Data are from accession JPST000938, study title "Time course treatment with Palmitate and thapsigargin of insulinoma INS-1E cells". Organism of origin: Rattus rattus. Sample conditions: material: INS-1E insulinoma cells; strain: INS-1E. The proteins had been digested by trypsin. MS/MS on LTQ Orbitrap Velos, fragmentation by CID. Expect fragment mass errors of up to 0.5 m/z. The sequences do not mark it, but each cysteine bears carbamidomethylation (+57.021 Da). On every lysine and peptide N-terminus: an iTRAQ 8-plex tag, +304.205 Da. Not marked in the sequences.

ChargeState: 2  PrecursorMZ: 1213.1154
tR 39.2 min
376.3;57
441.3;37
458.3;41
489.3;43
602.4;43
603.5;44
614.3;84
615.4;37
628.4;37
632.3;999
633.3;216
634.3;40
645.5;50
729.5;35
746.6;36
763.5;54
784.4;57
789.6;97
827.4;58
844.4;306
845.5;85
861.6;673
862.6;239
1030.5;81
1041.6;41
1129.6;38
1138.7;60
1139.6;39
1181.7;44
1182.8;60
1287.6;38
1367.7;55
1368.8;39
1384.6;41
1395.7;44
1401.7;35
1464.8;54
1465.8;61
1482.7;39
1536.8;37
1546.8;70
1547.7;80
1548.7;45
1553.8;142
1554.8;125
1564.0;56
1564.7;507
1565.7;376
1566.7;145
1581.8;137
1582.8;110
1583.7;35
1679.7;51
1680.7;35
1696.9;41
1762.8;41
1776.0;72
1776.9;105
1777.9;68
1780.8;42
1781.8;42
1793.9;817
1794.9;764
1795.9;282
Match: ALRTDYNASVSVPDSSGPER
How sure: 99%
Next best: nothing close
Chemical formula: C95[13C]7H165N30[15N]O37 | Calculated mass: 2424.2188 Da | Intensity explained: 85% | Precursor neutral mass: 2424.216 Da | Order not shown by the fragments: A8-S9, P13-D14, G17-R20
Fragment assignments:
- y(4), 458.3
- y(6), 632.3
- y(8), 844.4
- y(10), 1030.5
- y(11), 1129.6
- y(13), 1287.6
- y(14), 1401.7
- y(15), 1564.7
- y(16), 1679.7
- y(17), 1780.8
- b(1), 376.3
- b(2), 489.3
- b(3), 645.5
- b(4), 746.6
- b(5), 861.6
- b(7), 1138.7
- b(10), 1395.7
- b(11), 1482.7
- b(12), 1581.8
- b(14), 1793.9
- y(6)-H2O, 614.3
- y(8)-NH3, 827.4
- y(14)-NH3, 1384.6
- y(15)-H2O, 1546.8
- y(15)-NH3, 1547.7
- y(17)-H2O, 1762.8
- b(3)-NH3, 628.4
- b(4)-NH3, 729.5
- b(11)-H2O, 1464.8
- b(11)-NH3, 1465.8
- b(14)-H2O, 1776.0
- b(14)-NH3, 1776.9
- a(8), 1181.7
- a(10), 1367.7
- a(12), 1553.8
- y(6)-H2O M+1, 615.4
- y(6) M+1, 633.3
- y(8) M+1, 845.5
- b(5) M+1, 862.6
- b(7) M+1, 1139.6
- y(15)-NH3 M+1, 1548.7
- y(15) M+1, 1565.7
- b(12) M+1, 1582.8
- y(16) M+1, 1680.7
- b(14)-NH3 M+1, 1777.9
- y(17) M+1, 1781.8
- b(14) M+1, 1794.9